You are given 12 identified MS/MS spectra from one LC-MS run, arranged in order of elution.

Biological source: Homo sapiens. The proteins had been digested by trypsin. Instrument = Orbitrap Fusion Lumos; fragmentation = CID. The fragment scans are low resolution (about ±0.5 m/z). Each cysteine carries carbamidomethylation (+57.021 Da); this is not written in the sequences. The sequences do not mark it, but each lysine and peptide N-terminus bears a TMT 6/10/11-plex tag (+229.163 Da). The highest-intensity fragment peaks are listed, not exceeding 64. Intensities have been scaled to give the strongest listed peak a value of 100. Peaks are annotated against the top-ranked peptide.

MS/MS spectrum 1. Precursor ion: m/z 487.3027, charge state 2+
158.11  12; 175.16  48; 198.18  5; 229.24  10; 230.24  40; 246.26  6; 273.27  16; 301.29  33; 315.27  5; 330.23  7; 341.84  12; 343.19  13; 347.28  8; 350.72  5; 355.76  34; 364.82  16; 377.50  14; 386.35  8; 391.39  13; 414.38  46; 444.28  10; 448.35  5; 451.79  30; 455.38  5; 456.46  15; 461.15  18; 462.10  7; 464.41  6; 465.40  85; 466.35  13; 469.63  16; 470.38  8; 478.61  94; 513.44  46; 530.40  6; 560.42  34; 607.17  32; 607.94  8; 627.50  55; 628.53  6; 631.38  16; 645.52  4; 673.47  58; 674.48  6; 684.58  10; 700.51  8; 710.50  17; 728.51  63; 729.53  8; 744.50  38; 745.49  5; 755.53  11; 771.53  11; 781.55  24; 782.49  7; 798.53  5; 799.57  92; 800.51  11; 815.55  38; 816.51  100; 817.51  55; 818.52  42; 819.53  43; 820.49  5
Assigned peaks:
* 158.11 = y_1-NH3+
* 175.16 = y_1+
* 229.24 = y_2-NH3+
* 246.26 = y_2+
* 273.27 = a_1+
* 301.29 = b_1+
* 330.23 = y_3-NH3+
* 347.28 = y_3+
* 386.35 = a_2+
* 414.38 = b_2+
* 444.28 = y_4-NH3+
* 478.61 = prec-H2O++
* 513.44 = b_3+
* 560.42 = y_5+
* 627.50 = b_4+
* 628.53 = b_4+ M+1
* 673.47 = y_6+
* 674.48 = y_6+ M+1
* 700.51 = a_5+
* 710.50 = b_5-H2O+
* 728.51 = b_5+
* 729.53 = b_5+ M+1
* 771.53 = a_6+
* 781.55 = b_6-H2O+
* 799.57 = b_6+
* 800.51 = b_6+ M+1
Call: AIVNTAR
P(correct): 0.99
Precursor mass error: -1.1 ppm; Bond coverage: 6 of 6; Source protein: Dual E2 ubiquitin-conjugating enzyme/E3 ubiquitin-protein ligase BIRC6 (BIRC6, Q9NR09); Precursor neutral mass: 972.591 Da; Order taken from the database: none

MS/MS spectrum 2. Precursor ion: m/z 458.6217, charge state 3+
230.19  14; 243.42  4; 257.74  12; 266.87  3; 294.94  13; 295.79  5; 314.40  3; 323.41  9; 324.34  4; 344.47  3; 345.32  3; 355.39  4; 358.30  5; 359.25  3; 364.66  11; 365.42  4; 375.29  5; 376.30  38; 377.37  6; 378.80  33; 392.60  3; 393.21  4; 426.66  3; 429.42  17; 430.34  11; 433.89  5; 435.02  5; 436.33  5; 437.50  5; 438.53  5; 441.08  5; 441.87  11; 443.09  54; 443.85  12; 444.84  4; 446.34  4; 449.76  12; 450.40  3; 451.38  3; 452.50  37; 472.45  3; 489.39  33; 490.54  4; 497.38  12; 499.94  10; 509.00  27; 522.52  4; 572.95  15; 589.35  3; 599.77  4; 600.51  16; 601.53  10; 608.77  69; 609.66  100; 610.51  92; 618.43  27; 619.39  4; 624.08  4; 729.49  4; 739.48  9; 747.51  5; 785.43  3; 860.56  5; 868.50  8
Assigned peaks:
* 257.74 = b_2++
* 376.30 = y_1+
* 377.37 = y_1+ M+1
* 378.80 = b_4++
* 443.09 = b_5++
* 452.50 = prec-H2O+++
* 489.39 = y_2+
* 490.54 = y_2+ M+1
* 497.38 = b_2-NH3+
* 499.94 = b_6++ or y_6-H2O++
* 509.00 = y_6++
* 600.51 = y_3-H2O+
* 618.43 = y_3+
* 619.39 = y_3+ M+1
* 747.51 = y_4+
* 860.56 = y_5+
Call: QRLEELK
P(correct): 0.99
Precursor mass error: -0.8 ppm; Bond coverage: 6 of 6; Precursor neutral mass: 1372.843 Da; Order taken from the database: none

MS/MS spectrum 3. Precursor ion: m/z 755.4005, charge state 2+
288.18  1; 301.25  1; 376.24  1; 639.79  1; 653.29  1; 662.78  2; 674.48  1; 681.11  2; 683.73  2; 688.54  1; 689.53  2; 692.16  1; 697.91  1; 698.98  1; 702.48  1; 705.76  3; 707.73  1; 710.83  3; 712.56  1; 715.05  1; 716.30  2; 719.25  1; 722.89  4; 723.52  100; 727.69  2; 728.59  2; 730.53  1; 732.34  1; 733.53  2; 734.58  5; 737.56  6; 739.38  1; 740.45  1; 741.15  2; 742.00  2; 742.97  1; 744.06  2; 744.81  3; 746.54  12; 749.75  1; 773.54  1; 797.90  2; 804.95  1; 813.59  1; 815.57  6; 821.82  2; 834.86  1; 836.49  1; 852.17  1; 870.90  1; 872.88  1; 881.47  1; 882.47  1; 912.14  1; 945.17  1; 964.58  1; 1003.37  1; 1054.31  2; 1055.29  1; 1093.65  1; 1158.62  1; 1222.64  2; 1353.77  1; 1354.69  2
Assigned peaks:
* 689.53 = b_4+
* 746.54 = prec-H2O++
Call: AFQIM(ox)QEELR
P(correct): 0.90
Precursor mass error: +0.3 ppm; Bond coverage: 1 of 9; Source protein: Golgin subfamily B member 1 (GOLGB1, Q14789); Precursor neutral mass: 1508.786 Da; Order taken from the database: A1-I4, M5-R10

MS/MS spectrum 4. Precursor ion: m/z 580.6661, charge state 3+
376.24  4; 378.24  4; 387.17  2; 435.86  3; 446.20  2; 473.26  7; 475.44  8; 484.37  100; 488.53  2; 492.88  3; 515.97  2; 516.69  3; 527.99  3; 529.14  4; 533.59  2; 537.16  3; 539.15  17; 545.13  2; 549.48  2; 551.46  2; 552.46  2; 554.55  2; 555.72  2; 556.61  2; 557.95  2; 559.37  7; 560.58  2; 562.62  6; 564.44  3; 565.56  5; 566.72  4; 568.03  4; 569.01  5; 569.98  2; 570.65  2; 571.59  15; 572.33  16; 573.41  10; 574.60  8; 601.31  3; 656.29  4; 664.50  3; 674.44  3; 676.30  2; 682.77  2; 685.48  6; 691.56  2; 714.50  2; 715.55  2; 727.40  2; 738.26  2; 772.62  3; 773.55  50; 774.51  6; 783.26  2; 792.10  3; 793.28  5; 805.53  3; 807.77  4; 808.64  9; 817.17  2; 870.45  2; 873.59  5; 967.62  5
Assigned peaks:
* 484.37 = y_9++ or b_7++
* 674.44 = b_4+
* 773.55 = y_7+ or b_5+
Call: IETTVPPSGLNLNR
P(correct): 0.90
Precursor mass error: -0.9 ppm; Bond coverage: 1 of 13; Source protein: DNA (cytosine-5)-methyltransferase 1 (DNMT1, P26358); Precursor neutral mass: 1738.976 Da; Order taken from the database: I1-T4, V5-R14

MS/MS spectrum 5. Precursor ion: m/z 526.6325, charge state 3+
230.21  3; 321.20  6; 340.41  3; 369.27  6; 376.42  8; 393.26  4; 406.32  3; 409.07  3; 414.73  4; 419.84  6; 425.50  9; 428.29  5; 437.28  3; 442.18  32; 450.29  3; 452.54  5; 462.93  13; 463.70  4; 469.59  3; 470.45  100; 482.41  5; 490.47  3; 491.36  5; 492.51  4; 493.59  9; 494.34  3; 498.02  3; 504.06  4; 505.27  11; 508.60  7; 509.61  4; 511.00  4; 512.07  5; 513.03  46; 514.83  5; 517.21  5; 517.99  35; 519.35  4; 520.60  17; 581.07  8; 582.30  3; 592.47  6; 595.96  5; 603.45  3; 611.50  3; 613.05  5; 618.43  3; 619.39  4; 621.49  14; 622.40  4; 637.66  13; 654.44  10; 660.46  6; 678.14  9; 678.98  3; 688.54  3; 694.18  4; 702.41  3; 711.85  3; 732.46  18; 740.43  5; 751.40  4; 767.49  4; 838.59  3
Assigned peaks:
* 369.27 = y_3+
* 462.93 = y_8++
* 482.41 = y_4+
* 654.44 = b_4+
* 740.43 = y_6+
* 767.49 = b_5+
* 838.59 = b_6+
Call: LPVDLAEELGHR
P(correct): 0.90
Precursor mass error: -1.2 ppm; Bond coverage: 5 of 11; Source protein: Cyclin-dependent kinase inhibitor 2A (CDKN2A, P42771); Precursor neutral mass: 1576.876 Da; Order taken from the database: L1-D4, G10-R12

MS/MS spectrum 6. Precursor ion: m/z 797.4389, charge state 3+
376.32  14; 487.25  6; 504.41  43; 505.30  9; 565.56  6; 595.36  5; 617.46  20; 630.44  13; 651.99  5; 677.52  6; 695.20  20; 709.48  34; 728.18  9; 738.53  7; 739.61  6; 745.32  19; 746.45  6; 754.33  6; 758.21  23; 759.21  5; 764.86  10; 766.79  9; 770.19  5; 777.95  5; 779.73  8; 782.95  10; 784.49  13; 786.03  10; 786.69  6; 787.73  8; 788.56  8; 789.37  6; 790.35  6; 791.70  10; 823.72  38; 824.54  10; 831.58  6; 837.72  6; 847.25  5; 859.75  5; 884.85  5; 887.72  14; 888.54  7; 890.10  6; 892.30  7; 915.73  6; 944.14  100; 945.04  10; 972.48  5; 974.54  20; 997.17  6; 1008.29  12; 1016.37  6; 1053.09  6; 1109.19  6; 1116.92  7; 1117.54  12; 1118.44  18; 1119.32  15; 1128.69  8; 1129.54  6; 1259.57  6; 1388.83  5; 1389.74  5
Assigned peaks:
* 376.32 = y_1+
* 504.41 = y_2+
* 505.30 = y_2+ M+1
* 617.46 = y_3+
* 630.44 = b_9++
* 695.20 = b_10++
* 738.53 = b_11++
* 766.79 = b_12++
* 791.70 = prec-H2O+++
* 823.72 = b_13++
* 887.72 = b_14++
* 915.73 = y_6+
* 944.14 = b_15++
* 1008.29 = b_16++
* 1128.69 = b_8+
* 1129.54 = b_8+ M+1
* 1259.57 = b_9+
* 1388.83 = b_10+
* 1389.74 = b_10+ M+1
Call: EQLSAQELMESGLQIQK
P(correct): 0.99
Precursor mass error: +0.8 ppm; Bond coverage: 9 of 16; Source protein: TP53-binding protein 1 (TP53BP1, Q12888); Precursor neutral mass: 2389.295 Da; Order taken from the database: E1-L8

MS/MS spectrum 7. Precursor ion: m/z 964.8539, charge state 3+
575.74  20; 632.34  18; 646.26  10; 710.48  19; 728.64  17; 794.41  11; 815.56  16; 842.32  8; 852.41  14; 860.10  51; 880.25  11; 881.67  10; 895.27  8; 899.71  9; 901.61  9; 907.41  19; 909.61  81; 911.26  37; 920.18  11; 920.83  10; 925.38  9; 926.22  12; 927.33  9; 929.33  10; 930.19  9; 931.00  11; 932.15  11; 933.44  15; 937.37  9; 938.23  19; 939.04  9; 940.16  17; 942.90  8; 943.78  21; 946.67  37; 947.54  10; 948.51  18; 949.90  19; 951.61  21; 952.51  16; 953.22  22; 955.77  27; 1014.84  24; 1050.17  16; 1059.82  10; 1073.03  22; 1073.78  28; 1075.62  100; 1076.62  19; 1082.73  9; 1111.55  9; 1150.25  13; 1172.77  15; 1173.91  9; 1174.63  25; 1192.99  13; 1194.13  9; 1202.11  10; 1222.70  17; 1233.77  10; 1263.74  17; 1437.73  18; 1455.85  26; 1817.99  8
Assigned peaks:
* 646.26 = b_4+
* 728.64 = y_15++
* 794.41 = y_8+
* 815.56 = y_17++ or b_15-H2O++
* 860.10 = b_16++
* 907.41 = y_9+ or y_19++
* 909.61 = b_17++
* 911.26 = b_7+
* 942.90 = y_20++
* 1050.17 = b_20++
* 1075.62 = y_11+ or y_23++
* 1172.77 = b_23++
* 1174.63 = y_12+
* 1263.74 = b_11+ or b_25-H2O++
* 1437.73 = b_13+
* 1455.85 = y_15+
* 1817.99 = b_17+
Call: EGETPPAPAALSSPLAVPALSASSLSSR
P(correct): 0.90
Precursor mass error: -1.5 ppm; Bond coverage: 8 of 27; Source protein: Zinc finger protein 692 (ZNF692, Q9BU19); Precursor neutral mass: 2891.540 Da; Order taken from the database: E1-T4, P5-A7, A9-S13, P14-A16, P18-L20, S21-S23, S24-R28

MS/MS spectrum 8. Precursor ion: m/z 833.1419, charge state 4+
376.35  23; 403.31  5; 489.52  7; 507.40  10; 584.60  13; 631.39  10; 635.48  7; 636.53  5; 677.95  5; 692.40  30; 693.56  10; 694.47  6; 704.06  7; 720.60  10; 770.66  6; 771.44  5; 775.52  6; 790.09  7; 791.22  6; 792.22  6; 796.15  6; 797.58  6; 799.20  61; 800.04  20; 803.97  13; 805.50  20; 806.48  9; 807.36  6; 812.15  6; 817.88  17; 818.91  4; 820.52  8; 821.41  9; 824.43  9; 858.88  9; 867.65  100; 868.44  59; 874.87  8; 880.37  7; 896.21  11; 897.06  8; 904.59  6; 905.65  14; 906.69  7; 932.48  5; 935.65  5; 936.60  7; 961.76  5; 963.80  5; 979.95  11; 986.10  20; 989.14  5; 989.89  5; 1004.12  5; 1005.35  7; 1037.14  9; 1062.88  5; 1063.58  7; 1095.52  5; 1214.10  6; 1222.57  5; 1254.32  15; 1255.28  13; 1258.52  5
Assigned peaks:
* 376.35 = y_1+
* 403.31 = y_5++
* 507.40 = y_2+
* 635.48 = y_3+
* 692.40 = y_4+
* 693.56 = y_4+ M+1
* 799.20 = y_13++
* 805.50 = y_5+
* 806.48 = y_5+ M+1
* 817.88 = b_12++
* 820.52 = b_6+
* 867.65 = b_13++
* 896.21 = b_14++
* 904.59 = y_6+
* 905.65 = y_15++
* 935.65 = b_7+
* 979.95 = b_16-H2O++
* 989.14 = b_16++
* 1095.52 = b_8+
* 1254.32 = b_21-H2O++
* 1258.52 = b_9+
Call: ASPDGYDCYFDNVGGEFSNTVIGQMK
P(correct): 0.99
Precursor mass error: -1.1 ppm; Bond coverage: 15 of 25; Source protein: Prostaglandin reductase 1 (PTGR1, Q14914); Precursor neutral mass: 3328.538 Da; Order taken from the database: A1-Y6, F10-D11, G15-E16, F17-T20

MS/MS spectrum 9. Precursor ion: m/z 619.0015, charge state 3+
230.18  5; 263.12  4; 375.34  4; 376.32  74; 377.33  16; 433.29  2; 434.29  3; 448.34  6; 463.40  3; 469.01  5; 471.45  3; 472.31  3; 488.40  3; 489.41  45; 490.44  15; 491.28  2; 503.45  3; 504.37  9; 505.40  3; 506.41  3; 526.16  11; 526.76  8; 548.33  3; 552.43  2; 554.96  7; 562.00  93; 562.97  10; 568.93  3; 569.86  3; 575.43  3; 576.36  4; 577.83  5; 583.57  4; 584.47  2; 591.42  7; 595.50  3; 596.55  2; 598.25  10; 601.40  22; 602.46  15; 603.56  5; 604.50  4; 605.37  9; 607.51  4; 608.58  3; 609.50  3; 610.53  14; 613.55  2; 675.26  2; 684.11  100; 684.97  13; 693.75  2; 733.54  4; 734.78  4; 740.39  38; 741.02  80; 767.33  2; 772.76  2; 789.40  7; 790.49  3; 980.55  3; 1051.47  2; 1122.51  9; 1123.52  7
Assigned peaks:
* 376.32 = y_1+
* 377.33 = y_1+ M+1
* 489.41 = y_2+
* 490.44 = y_2+ M+1
* 526.16 = b_7++
* 562.00 = b_8++
* 575.43 = b_3+
* 583.57 = y_8++
* 684.11 = b_10++
* 733.54 = y_4+
* 740.39 = b_11++
* 789.40 = b_5+
* 790.49 = b_5+ M+1
* 1051.47 = b_7+
* 1122.51 = b_8+
* 1123.52 = b_8+ M+1
Call: ETDDVFDALMLK
P(correct): 0.98
Precursor mass error: -1.3 ppm; Bond coverage: 7 of 11; Source protein: Grainyhead-like protein 2 homolog (GRHL2, Q6ISB3); Precursor neutral mass: 1853.983 Da; Order taken from the database: E1-D3, F6-D7, L9-M10

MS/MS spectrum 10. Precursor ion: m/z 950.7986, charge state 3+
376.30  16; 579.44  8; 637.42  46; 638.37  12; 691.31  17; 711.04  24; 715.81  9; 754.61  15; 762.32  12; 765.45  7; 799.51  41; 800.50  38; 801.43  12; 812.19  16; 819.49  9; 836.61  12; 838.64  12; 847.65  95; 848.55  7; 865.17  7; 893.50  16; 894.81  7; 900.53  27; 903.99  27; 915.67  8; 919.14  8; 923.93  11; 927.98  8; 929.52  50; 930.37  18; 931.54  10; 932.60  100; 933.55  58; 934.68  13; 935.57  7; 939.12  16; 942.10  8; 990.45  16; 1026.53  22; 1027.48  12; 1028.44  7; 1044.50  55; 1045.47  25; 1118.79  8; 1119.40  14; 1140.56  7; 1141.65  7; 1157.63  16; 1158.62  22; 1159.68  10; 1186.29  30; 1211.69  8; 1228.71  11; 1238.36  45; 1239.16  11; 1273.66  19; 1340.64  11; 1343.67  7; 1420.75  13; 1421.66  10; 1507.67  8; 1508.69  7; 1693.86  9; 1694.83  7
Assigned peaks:
* 376.30 = y_1+
* 579.44 = y_7++
* 637.42 = y_3+
* 638.37 = y_3+ M+1
* 711.04 = b_10++
* 715.81 = y_10++
* 754.61 = b_11++
* 800.50 = y_4+
* 801.43 = y_4+ M+1
* 812.19 = b_12++
* 819.49 = b_5+
* 838.64 = b_13-H2O++ or y_12-NH3++
* 847.65 = b_13++
* 903.99 = b_14++
* 929.52 = y_5+
* 930.37 = y_5+ M+1
* 932.60 = b_6+
* 933.55 = b_6+ M+1
* 1044.50 = y_6+
* 1045.47 = y_6+ M+1
* 1140.56 = y_7-NH3+
* 1141.65 = b_8-NH3+
* 1157.63 = y_7+
* 1158.62 = b_8+
* 1159.68 = b_8+ M+1
* 1211.69 = y_8-NH3+
* 1228.71 = y_8+
* 1238.36 = b_19++
* 1273.66 = b_9+
* 1343.67 = y_9+
* 1420.75 = b_10+
* 1421.66 = b_10+ M+1
* 1507.67 = b_11+
* 1508.69 = b_11+ M+1
* 1693.86 = b_13+
* 1694.83 = b_13+ M+1
Call: VFLDDLPEDFSDALDEYNM(ox)K
P(correct): 0.99
Precursor mass error: +0.6 ppm; Bond coverage: 13 of 19; Source protein: Probable ATP-dependent RNA helicase DDX60 (DDX60, Q8IY21); Precursor neutral mass: 2849.374 Da; Order taken from the database: V1-D5, P7-E8, N18-M19

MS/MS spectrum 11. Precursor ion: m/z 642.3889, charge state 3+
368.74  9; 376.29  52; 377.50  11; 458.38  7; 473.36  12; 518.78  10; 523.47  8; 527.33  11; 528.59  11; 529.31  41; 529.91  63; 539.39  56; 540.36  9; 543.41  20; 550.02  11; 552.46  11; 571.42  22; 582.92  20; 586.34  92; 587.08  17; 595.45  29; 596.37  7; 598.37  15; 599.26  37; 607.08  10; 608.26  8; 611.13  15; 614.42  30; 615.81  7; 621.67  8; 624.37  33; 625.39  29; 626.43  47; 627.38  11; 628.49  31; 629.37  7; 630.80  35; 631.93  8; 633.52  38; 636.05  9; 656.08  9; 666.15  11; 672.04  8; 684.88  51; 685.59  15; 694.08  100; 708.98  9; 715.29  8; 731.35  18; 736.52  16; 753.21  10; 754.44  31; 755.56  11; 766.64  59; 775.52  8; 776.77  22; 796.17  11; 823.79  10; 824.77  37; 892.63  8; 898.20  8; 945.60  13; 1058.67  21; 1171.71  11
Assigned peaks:
* 376.29 = y_1+
* 473.36 = b_6++
* 529.91 = b_7++
* 539.39 = y_2+
* 540.36 = y_2+ M+1
* 552.46 = b_3-H2O+
* 586.34 = b_8++
* 626.43 = y_3+
* 627.38 = y_3+ M+1
* 684.88 = b_10-H2O++
* 694.08 = b_10++
* 754.44 = y_4+
* 755.56 = y_4+ M+1
* 766.64 = b_11-H2O++
* 775.52 = b_11++
* 945.60 = b_6+
* 1058.67 = b_7+
* 1171.71 = b_8+
Call: LNLFLDLLQSYK
P(correct): 0.99
Precursor mass error: +0.5 ppm; Bond coverage: 6 of 11; Source protein: Sorting nexin-8 (SNX8, Q9Y5X2); Precursor neutral mass: 1924.145 Da; Order taken from the database: L1-D6

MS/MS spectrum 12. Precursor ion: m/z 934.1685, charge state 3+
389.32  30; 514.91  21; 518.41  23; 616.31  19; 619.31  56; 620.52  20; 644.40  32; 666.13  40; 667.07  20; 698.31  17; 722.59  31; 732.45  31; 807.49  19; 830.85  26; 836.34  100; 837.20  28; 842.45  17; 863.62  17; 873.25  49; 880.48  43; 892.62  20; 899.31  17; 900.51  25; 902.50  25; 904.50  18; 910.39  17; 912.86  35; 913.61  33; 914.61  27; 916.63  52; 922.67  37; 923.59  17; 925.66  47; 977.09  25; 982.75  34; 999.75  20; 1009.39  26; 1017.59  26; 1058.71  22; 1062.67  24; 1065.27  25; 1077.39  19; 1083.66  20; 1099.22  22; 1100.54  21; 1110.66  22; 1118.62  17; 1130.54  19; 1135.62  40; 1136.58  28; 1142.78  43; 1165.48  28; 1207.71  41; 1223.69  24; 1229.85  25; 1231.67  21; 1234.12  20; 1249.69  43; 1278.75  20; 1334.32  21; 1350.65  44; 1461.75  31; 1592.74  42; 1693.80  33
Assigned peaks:
* 698.31 = b_5+
* 722.59 = b_12++
* 836.34 = b_14++
* 873.25 = y_8+
* 892.62 = b_15++
* 900.51 = b_7+
* 1017.59 = y_10+
* 1083.66 = b_9-NH3+
* 1100.54 = b_9+
* 1130.54 = y_11+
* 1142.78 = b_20++
* 1231.67 = b_10+
Call: NAVLAAMAEMVLQVLSGDQLEAAAR
P(correct): 0.90
Precursor mass error: +0.4 ppm; Bond coverage: 9 of 24; Source protein: Condensin complex subunit 1 (NCAPD2, Q15021); Precursor neutral mass: 2799.484 Da; Order taken from the database: N1-A5, A6-M7, A8-E9, V11-L12, Q13-V14, S16-G17, D18-L20, E21-R25